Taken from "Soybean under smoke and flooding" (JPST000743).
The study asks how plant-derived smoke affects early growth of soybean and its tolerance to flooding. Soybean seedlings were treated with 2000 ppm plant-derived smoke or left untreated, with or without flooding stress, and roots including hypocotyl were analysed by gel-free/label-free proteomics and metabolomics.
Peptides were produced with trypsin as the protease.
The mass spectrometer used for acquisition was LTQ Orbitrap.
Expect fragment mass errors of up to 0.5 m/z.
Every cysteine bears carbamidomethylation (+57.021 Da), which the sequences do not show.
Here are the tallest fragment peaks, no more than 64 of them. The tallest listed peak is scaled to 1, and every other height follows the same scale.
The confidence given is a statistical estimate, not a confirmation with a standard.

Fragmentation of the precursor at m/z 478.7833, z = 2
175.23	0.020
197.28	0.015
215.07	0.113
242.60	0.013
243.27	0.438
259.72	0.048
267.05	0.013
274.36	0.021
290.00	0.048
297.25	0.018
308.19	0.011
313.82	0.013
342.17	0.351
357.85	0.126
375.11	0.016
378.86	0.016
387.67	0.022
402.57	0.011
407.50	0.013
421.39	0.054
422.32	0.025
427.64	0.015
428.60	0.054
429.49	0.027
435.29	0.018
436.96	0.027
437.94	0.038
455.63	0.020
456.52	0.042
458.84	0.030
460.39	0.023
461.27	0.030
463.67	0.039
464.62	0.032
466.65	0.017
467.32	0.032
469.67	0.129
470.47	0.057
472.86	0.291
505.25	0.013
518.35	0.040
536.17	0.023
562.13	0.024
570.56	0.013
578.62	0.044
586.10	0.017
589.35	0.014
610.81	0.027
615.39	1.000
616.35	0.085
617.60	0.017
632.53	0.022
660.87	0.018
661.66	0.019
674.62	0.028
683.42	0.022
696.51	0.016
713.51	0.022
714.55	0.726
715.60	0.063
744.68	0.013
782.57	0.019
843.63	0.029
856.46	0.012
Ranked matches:
#1 IEVPMLVR, probability 99%
Modifications: none; Precursor mass error: -0.4 ppm; Explained intensity: 70%; Backbone bonds with an ion: 6 of 7; Observed mass: 955.552 Da; Order not fixed by the main ion series: M5-L6
What each peak is: y1 175.23, a2 215.07, b2 243.27, y4^2+ 259.72, y2 274.36, b3 342.17, y6^2+ 357.85, b4-18 421.39, precursor-18^2+ 469.67, y4 518.35, y5 615.39, y5 13C 616.35, b6 683.42, y6 714.55, y6 13C 715.60, y7 843.63